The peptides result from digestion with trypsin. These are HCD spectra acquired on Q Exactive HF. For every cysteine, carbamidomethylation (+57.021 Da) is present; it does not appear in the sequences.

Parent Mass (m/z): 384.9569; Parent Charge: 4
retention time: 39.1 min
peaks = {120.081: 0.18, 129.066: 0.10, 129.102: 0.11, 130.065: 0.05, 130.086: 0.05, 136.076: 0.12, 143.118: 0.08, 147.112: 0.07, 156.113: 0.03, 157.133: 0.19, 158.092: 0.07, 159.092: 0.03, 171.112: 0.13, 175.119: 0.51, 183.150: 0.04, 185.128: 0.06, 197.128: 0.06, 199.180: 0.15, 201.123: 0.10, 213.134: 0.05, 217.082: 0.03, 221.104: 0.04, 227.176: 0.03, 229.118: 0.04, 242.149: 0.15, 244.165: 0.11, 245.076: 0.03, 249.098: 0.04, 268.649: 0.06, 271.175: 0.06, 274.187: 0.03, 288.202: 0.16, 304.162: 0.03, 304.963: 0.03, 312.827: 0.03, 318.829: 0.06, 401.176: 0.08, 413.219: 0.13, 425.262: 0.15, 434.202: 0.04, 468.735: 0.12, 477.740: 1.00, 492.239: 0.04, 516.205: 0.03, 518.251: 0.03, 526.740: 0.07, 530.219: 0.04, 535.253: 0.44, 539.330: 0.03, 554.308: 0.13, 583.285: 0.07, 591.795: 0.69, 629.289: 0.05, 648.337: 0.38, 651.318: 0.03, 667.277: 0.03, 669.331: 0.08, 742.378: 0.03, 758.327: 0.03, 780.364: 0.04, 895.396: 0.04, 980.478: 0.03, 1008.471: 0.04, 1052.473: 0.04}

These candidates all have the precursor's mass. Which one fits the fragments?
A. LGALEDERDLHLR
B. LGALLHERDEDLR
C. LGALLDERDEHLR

LGALLDERDEHLR (C).

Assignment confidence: 0.99
Ions assigned:
175.119: y1+
288.202: y2+
425.262: y3+
213.134: y3++
554.308: y4+
669.331: y5+
413.219: y6++
477.740: y7++
318.829: y7+++
535.253: y8++
591.795: y9++
648.337: y10++
171.112: b2+
242.149: b3+
158.092: y1-NH3+
271.175: y2-NH3+
268.649: y4-H2O++
651.318: y5-H2O+
468.735: y7-H2O++
1052.473: y8-NH3+
526.740: y8-NH3++
583.285: y9-NH3++
143.118: a2+
129.066: internal-GA
157.133: internal-AL-CO
185.128: internal-AL
199.180: internal-LL-CO
201.123: internal-LD-CO
217.082: internal-DE-CO
227.176: internal-LL
229.118: internal-LD
245.076: internal-DE
401.176: internal-DER
516.205: internal-DERD
530.219: internal-ERDE